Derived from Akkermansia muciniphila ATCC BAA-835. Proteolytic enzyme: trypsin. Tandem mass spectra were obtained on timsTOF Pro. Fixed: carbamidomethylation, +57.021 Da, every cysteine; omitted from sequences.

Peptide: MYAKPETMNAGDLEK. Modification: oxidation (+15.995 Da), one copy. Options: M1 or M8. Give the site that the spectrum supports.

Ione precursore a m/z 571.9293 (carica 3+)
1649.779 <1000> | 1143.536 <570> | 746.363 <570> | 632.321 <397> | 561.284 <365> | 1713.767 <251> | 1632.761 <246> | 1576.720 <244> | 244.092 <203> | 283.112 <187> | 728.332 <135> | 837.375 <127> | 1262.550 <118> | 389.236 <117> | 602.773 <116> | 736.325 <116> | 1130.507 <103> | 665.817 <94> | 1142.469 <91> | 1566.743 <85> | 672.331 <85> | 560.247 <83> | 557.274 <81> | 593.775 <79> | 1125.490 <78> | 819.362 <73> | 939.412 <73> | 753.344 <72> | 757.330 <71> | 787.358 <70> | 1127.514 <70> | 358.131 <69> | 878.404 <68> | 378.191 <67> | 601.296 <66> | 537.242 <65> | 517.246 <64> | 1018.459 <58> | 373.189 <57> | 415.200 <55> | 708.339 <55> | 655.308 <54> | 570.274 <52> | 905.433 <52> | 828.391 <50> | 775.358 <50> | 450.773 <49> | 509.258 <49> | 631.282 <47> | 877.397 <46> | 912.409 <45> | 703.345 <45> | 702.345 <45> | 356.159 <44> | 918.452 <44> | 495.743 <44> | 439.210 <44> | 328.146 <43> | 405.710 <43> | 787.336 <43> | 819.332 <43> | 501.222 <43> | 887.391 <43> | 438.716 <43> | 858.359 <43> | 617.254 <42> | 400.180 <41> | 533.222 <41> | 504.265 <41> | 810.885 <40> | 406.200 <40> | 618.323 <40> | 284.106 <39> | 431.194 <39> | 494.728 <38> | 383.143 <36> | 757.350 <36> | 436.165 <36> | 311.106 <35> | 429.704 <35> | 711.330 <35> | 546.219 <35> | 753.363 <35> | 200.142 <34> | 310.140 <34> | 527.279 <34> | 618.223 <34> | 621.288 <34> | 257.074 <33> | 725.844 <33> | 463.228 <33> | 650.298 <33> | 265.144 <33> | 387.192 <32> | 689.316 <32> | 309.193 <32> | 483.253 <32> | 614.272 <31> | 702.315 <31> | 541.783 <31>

Compatible with y11++ at 602.773, b6 at 736.325 and b7 at 837.375: M1. Not compatible: M8. Modification site M1, peptide M(ox)YAKPETMNAGDLEK.

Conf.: 0.99
What each peak is:
| m/z | ion |
|---|---|
| 244.092 | internal-AGD |
| 283.112 | a2 |
| 310.140 | internal-PET-H2O |
| 311.106 | b2 |
| 328.146 | internal-PET |
| 358.131 | internal-NAGD |
| 389.236 | y3 |
| 439.210 | y8++ |
| 504.265 | y4 |
| 533.222 | b9-NH3++ |
| 561.284 | y5 |
| 593.775 | y11-H2O++ |
| 602.773 | y11++ |
| 632.321 | y6 |
| 672.331 | b6-CH4SO |
| 702.345 | y13++ |
| 708.339 | a6 |
| 736.325 | b6 |
| 746.363 | y7 |
| 775.358 | y14-NH3++ |
| 819.362 | b7-H2O |
| 837.375 | b7 |
| 877.397 | y8 |
| 1018.459 | b9-CH4SO |
| 1566.743 | y14 |
| 1713.767 | parent |